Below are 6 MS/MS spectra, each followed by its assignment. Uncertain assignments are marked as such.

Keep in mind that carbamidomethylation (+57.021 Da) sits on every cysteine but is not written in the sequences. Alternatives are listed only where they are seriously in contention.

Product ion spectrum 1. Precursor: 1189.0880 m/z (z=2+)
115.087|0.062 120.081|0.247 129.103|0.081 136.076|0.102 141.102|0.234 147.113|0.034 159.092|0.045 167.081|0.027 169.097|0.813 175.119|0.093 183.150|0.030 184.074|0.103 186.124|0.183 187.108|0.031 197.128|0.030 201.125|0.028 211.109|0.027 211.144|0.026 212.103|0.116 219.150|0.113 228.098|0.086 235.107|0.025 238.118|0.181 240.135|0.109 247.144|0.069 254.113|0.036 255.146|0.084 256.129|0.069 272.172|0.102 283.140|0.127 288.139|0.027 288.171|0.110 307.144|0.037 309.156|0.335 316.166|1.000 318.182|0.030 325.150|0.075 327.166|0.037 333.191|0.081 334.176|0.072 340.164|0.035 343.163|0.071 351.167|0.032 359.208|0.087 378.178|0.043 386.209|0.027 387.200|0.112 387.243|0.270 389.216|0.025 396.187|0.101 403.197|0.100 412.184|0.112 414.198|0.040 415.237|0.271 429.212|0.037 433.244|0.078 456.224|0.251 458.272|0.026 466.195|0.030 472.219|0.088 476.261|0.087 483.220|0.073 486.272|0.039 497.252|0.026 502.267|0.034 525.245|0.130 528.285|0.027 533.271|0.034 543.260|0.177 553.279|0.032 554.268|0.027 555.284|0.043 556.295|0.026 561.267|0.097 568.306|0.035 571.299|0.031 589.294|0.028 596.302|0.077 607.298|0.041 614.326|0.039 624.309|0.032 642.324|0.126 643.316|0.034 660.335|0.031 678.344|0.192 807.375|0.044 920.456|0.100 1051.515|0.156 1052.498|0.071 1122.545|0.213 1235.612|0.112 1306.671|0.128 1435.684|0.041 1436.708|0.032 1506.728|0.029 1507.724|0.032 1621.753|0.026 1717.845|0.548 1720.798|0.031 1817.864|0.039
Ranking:
1) SSAPAFVPNAEALAMLEAMGFPR (0.99)
Ion assignments: 120.081 [imm F], 175.119 [y1], 228.098 [b3-H2O], 238.118 [int. SAP-H2O], 240.135 [int. APA], 255.146 [y2-NH3], 256.129 [int. SAP], 272.172 [y2], 283.140 [int. PNA], 316.166 [int. PAF], 318.182 [int. AFV], 325.150 [b4-H2O], 327.166 [int. SAPA], 343.163 [b4], 387.200 [int. APAF], 396.187 [b5-H2O], 412.184 [int. PNAE], 414.198 [b5], 415.237 [int. PAFV], 476.261 [y4], 483.220 [int. PNAEA], 533.271 [a6], 543.260 [b6-H2O], 561.267 [b6], 596.302 [int. PNAEAL], 607.298 [y5], 642.324 [b7-H2O], 660.335 [b7], 678.344 [y6], 807.375 [y7], 920.456 [y8], 1051.515 [y9], 1122.545 [y10], 1235.612 [y11], 1306.671 [y12], 1435.684 [y13], 1506.728 [y14], 1507.724 [y14 isotope], 1717.845 [y16]

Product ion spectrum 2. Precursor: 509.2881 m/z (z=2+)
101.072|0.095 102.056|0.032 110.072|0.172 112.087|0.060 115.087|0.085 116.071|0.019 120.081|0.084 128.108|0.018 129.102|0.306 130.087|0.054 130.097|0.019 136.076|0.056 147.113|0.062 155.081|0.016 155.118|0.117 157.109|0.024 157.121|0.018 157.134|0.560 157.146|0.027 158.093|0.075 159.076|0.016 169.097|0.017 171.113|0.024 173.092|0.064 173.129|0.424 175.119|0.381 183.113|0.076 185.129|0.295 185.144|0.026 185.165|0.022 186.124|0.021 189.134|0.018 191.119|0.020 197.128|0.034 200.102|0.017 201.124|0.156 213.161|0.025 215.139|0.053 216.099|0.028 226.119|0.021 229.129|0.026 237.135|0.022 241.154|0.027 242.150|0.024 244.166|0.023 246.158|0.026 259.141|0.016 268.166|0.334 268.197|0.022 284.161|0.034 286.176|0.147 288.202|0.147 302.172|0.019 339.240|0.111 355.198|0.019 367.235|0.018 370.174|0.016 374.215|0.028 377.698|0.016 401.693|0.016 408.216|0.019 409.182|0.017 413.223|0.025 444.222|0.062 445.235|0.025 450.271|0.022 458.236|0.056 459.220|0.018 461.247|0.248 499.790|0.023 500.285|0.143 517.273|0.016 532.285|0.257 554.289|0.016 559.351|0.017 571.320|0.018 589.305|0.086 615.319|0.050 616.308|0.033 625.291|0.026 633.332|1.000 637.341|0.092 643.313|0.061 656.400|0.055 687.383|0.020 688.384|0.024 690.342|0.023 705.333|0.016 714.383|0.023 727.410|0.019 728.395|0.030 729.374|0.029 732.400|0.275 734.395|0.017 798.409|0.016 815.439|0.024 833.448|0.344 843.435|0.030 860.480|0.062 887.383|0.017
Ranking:
1) ALTVTASQAR (0.99)
Ion assignments: 101.072 [imm Q], 112.087 [imm R-NH3], 155.081 [int. TA-H2O], 157.109 [y1-H2O], 157.134 [a2], 158.093 [y1-NH3], 159.076 [int. AS], 173.092 [int. TA], 173.129 [int. TV-CO], 175.119 [y1], 183.113 [int. TV-H2O], 185.129 [b2], 197.128 [int. LT-H2O], 200.102 [int. QA], 201.124 [int. TV], 215.139 [int. LT], 216.099 [int. SQ], 229.129 [y2-NH3], 246.158 [y2], 268.166 [b3-H2O], 284.161 [int. TVT-H2O], 286.176 [b3], 302.172 [int. TVT], 367.235 [b4-H2O], 374.215 [y3], 444.222 [y4-NH3], 461.247 [y4], 500.285 [prec-H2O^2], 532.285 [y5], 615.319 [y6-H2O], 616.308 [y6-NH3], 633.332 [y6], 714.383 [y7-H2O], 732.400 [y7], 815.439 [y8-H2O], 833.448 [y8]

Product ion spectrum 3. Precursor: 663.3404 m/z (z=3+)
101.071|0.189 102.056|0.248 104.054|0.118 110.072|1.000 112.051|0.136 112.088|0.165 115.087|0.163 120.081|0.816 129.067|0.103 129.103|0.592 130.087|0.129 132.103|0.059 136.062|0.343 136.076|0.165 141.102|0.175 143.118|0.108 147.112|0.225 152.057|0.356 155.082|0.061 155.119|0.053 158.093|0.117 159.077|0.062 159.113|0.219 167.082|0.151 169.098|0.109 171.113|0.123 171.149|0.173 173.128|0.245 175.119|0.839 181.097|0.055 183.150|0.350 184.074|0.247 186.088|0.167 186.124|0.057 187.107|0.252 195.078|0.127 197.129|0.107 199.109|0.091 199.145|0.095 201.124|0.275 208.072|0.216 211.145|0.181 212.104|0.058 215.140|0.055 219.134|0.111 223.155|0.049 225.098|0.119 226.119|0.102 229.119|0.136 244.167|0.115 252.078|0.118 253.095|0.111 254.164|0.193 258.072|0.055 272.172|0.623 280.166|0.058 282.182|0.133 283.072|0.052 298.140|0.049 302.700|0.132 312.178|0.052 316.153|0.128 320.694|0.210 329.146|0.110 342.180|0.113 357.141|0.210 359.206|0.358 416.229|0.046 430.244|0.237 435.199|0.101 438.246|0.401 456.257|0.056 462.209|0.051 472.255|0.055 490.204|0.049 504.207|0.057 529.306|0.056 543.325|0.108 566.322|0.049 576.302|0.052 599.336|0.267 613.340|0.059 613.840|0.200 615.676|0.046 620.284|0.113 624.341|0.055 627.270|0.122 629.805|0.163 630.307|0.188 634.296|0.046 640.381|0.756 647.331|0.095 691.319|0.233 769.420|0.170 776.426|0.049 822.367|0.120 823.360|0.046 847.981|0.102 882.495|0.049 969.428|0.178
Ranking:
1) VSIDLSNLS[+79.9663]PIEPLAPSR (0.85)
2) VSIDLS[+79.9663]NLSPIEPLAPSR (0.05)
The site of the modification is ambiguous.
Ion assignments (best match): 102.056 [imm E], 112.088 [imm R-NH3], 158.093 [y1-NH3], 159.113 [a2], 169.098 [b2-H2O], 175.119 [y1], 187.107 [b2], 282.182 [b3-H2O], 298.140 [int. SID-H2O], 312.178 [y6-NH3^2], 316.153 [int. SID], 320.694 [y6^2], 342.180 [y3-NH3], 359.206 [y3], 430.244 [y4], 543.325 [y5], 640.381 [y6], 769.420 [y7], 882.495 [y8]

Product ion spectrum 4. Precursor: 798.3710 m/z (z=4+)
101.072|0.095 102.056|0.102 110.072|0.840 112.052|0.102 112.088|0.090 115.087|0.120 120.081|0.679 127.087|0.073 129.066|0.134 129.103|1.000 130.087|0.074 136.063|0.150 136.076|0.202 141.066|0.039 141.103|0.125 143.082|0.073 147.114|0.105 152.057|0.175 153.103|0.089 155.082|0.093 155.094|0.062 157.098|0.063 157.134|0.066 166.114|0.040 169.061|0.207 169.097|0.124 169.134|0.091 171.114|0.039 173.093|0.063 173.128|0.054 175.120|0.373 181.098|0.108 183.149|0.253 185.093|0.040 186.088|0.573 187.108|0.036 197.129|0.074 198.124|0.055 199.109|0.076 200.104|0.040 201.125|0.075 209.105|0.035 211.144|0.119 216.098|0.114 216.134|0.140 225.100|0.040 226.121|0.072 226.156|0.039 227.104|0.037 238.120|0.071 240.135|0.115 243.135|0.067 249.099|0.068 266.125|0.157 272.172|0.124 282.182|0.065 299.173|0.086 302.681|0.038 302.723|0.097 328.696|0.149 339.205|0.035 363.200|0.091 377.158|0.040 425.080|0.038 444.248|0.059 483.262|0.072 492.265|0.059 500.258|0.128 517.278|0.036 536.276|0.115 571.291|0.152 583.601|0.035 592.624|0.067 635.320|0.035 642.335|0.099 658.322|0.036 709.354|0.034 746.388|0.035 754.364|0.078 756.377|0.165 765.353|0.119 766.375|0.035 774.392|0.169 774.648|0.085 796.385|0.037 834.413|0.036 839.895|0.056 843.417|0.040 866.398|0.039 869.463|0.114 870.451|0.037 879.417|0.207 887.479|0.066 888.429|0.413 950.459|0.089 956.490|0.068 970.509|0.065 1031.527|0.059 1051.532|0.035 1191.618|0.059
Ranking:
1) GQLEEQHQPIALHS[+79.9663]QSSM[+15.9949]HSLNAAHTSR (0.40)
2) GQLEEQHQPIALHSQSS[+79.9663]M[+15.9949]HSLNAAHTSR (0.30)
3) GQLEEQHQPIALHSQS[+79.9663]SM[+15.9949]HSLNAAHTSR (0.20)
The site of the modification is ambiguous.
Ion assignments (best match): 101.072 [imm Q], 102.056 [imm E], 110.072 [imm H], 112.088 [imm R-NH3], 169.061 [b2-NH3], 175.120 [y1], 186.088 [b2], 282.182 [int. PIA], 299.173 [b3], 339.205 [int. QPI], 363.200 [y3], 500.258 [y4], 571.291 [y5], 642.335 [y6], 756.377 [y7], 869.463 [y8], 956.490 [y9]

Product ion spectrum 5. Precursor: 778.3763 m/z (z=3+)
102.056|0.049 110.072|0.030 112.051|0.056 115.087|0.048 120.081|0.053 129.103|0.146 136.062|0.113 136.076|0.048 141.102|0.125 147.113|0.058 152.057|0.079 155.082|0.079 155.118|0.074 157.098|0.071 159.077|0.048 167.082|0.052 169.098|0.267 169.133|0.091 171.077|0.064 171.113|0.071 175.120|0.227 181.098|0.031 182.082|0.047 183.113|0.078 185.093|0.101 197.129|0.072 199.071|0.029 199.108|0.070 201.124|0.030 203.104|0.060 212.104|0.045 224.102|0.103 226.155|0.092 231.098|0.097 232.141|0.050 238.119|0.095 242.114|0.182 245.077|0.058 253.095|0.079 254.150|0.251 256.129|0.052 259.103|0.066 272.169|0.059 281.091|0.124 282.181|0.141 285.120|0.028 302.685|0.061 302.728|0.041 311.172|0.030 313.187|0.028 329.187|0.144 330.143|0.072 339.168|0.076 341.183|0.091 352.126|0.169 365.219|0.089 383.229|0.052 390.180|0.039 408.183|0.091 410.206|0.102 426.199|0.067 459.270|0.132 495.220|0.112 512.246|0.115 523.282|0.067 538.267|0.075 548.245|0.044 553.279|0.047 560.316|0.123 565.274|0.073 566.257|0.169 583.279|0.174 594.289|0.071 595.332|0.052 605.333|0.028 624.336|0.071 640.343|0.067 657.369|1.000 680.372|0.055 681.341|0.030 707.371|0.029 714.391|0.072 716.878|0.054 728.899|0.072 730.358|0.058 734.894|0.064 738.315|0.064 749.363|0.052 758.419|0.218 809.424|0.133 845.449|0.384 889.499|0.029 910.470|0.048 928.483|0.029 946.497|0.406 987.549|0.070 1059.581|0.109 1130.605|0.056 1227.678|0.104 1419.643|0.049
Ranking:
1) S[+79.9663]LASNGAPSPGSPALTSTPTGGLGR (0.95)
Ion assignments: 141.102 [int. AP-CO], 155.082 [int. PG], 157.098 [int. PS-CO], 159.077 [int. AS], 167.082 [int. PS-H2O], 169.098 [int. AP], 171.113 [int. GL], 175.120 [y1], 181.098 [int. TP-H2O], 183.113 [b2-H3PO4], 185.093 [int. PS], 199.108 [int. TP], 224.102 [int. SPG-H2O], 232.141 [y2], 238.119 [int. APS-H2O], 242.114 [int. SPG], 253.095 [a2], 254.150 [b3-H3PO4], 256.129 [int. APS], 259.103 [int. SNG], 281.091 [b2], 282.181 [int. PAL], 329.187 [y7^2], 330.143 [int. ASNG], 339.168 [int. PSPG], 341.183 [b4-H3PO4], 352.126 [b3], 383.229 [int. PALT], 410.206 [int. PGSPA], 426.199 [int. PSPGS], 459.270 [y5], 512.246 [b6-H3PO4], 560.316 [y6], 583.279 [b7-H3PO4], 605.333 [y13-H2O^2], 640.343 [y7-NH3], 657.369 [y7], 734.894 [y16^2], 758.419 [y8], 845.449 [y9], 928.483 [y10-H2O], 946.497 [y10], 1059.581 [y11], 1130.605 [y12], 1227.678 [y13]

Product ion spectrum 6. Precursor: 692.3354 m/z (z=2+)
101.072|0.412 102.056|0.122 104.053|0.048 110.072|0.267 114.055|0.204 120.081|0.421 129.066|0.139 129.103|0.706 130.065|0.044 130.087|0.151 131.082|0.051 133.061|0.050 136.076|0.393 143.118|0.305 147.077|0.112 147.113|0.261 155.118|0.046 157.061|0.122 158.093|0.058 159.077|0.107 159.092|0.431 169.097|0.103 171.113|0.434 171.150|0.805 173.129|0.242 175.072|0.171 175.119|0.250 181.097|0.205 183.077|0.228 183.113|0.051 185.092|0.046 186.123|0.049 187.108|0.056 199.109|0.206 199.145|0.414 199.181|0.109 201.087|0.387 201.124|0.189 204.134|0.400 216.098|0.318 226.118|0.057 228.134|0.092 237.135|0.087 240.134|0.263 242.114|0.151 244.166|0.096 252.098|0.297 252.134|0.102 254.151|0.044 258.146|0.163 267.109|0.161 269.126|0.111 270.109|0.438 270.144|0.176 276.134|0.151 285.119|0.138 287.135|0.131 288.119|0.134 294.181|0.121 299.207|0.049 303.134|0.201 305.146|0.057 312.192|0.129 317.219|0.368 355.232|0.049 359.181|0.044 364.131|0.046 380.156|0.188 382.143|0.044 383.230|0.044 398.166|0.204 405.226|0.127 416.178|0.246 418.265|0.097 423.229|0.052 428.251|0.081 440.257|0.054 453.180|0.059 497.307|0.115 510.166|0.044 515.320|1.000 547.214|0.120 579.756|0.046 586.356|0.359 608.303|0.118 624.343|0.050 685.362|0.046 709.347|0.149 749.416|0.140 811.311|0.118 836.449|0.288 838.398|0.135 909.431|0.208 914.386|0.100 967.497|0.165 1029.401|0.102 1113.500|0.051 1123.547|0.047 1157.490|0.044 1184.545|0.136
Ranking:
1) IIKDCFSDMVR (0.90)
Ion assignments: 104.053 [imm M], 120.081 [imm F], 158.093 [y1-NH3], 175.119 [y1], 199.181 [a2], 405.226 [y3], 914.386 [y7], 1029.401 [y8], 1157.490 [y9]

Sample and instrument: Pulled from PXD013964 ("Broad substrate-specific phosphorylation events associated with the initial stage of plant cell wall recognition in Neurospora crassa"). The analysed material came from Neurospora crassa. The digestion used trypsin. What were the spectra measured on? Q Exactive.